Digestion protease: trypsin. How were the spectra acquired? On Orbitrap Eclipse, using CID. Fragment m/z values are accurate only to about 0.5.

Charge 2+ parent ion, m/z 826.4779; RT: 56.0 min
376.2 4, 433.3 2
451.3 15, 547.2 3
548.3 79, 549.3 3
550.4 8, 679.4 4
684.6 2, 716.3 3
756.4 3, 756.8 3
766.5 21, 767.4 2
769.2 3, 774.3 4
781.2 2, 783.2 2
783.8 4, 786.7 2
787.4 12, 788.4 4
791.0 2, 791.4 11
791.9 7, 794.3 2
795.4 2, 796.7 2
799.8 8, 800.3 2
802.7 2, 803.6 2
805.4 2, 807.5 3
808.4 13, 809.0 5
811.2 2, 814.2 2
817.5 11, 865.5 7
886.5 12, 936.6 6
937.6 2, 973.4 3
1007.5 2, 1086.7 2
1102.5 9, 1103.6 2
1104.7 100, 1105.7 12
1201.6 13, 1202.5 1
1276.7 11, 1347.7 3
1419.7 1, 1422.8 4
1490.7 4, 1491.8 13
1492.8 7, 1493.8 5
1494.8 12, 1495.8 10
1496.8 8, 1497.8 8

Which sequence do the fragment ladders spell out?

Precursor at m/z 826.4779 and 2+, hence neutral mass 1650.941 Da.

Starting from water plus a proton (19.018), the y series reads from the C-terminus:
y1 451.3: +432.3 = K(+304.21)
y2 550.4: +99.1 = V
y3 679.4: +129.0 = E
y4 766.5: +87.1 = S
y5 865.5: +99.0 = V
y6 936.6: +71.1 = A
y8 1104.7: +168.1 = a gap, perhaps A + P
y10 1276.7: +172.0 = a gap, perhaps A + T, or D + G
MH+ - last y ion: 375.2 = A with the terminal +304.21

Start at 1.007 (a proton) and follow the b series from the N-terminus:
b1 376.2: +375.2 = A with the terminal +304.21
b3 548.3: +172.1 = a gap, perhaps A + T, or D + G
b5 716.3: +168.0 = a gap, perhaps A + P
b6 787.4: +71.1 = A
b7 886.5: +99.1 = V
b8 973.4: +86.9 = S
b9 1102.5: +129.1 = E
b10 1201.6: +99.1 = V
Gap from the last b ion to MH+ - H2O: 432.3 = K(+304.21)

Reading, N- to C-terminus: (+304.21)-A[172.1][168.0]AVSEVK(+304.21) (unresolved stretches are given as masses).

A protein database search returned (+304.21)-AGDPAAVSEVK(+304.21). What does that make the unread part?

172.1: GD, 172.048 by calculation
168.0: PA, 168.090 by calculation
Its calculated mass is 1650.944 Da, and the precursor gives 1650.941.

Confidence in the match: almost certain
Matched peaks:
451.3 → y1
550.4 → y2
679.4 → y3
766.5 → y4
865.5 → y5
936.6 → y6
1104.7 → y8
1276.7 → y10
376.2 → b1
548.3 → b3
716.3 → b5
787.4 → b6
886.5 → b7
973.4 → b8
1102.5 → b9
1201.6 → b10
1086.7 → y8-H2O
817.5 → parent-H2O++
549.3 → b3 isotope
767.4 → y4 isotope
788.4 → b6 isotope
937.6 → y6 isotope
1103.6 → b9 isotope
1105.7 → y8 isotope
1202.5 → b10 isotope